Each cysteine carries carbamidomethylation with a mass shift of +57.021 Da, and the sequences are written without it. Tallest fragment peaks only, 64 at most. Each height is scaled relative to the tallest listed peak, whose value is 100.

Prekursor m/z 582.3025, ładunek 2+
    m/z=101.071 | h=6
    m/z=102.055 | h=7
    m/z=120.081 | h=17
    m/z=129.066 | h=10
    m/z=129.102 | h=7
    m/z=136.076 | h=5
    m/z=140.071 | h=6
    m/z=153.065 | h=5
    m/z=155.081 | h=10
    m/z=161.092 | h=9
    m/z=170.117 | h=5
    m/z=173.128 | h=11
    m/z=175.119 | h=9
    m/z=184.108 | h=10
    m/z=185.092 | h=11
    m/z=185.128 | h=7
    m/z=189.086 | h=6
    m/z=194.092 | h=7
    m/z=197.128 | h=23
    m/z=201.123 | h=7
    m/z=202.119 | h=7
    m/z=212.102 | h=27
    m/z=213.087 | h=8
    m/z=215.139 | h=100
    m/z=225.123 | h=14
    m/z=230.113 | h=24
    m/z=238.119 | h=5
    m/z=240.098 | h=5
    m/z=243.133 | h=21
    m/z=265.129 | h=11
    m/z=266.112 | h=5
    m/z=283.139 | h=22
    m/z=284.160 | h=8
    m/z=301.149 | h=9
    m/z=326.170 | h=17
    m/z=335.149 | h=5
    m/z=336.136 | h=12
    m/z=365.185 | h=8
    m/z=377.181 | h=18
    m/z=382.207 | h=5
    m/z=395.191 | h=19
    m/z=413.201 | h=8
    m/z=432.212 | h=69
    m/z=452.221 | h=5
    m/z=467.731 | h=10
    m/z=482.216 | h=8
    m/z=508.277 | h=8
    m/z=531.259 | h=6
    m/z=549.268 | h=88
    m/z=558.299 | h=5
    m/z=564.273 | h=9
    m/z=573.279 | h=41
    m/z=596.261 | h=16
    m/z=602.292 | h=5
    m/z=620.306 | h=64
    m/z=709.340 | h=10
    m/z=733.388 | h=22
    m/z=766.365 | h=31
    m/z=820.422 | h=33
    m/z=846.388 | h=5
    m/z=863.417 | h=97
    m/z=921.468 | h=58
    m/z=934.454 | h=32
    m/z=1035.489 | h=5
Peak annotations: {"a1": 102.055, "y1-H2O": 129.102, "a2": 215.139, "b2-H2O": 225.123, "b2": 243.133, "b3-H2O": 326.170, "y3": 365.185, "b4-H2O": 413.201, "y4": 452.221, "y5-H2O": 531.259, "y5": 549.268, "y6-H2O": 602.292, "y6": 620.306, "y7": 733.388, "y8": 820.422, "y9": 921.468}
ID: EITSLAPSSMK (prob. 0.99)
Mods: none
Theoretical neutral mass: 1162.5904 Da
Matched intensity: 40%
Bond coverage: 7 of 10

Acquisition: Sample: Marchantia polymorpha. Recorded for this sample: run type: fraction series; material: thallus with rhizoids; pooled conditions: Tak-1, Tak-2, Mpfer-1, Mpmri-1; extract: strong cation exchange fractionation; fraction: SCX fraction 6. Proteolysis was carried out with trypsin. Fragmentation: HCD; instrument: Q Exactive Plus.